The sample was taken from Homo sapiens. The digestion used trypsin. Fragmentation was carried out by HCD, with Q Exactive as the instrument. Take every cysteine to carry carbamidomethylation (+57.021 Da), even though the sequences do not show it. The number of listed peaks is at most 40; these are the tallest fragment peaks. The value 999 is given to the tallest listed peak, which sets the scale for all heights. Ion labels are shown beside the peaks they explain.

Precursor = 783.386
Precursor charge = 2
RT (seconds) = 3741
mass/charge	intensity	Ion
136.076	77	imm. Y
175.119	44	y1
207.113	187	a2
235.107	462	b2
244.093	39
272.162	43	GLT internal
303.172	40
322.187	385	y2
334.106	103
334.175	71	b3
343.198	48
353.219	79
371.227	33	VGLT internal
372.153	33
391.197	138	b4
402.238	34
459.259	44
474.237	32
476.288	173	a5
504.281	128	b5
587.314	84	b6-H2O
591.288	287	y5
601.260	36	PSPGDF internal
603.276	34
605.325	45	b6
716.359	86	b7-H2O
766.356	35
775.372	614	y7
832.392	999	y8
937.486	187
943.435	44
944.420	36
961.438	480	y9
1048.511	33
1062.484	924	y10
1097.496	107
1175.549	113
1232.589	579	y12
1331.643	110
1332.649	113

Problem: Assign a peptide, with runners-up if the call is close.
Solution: AYVGLTEGPSPGDFR
Confidence in the match: 0.99
Alternatives: none close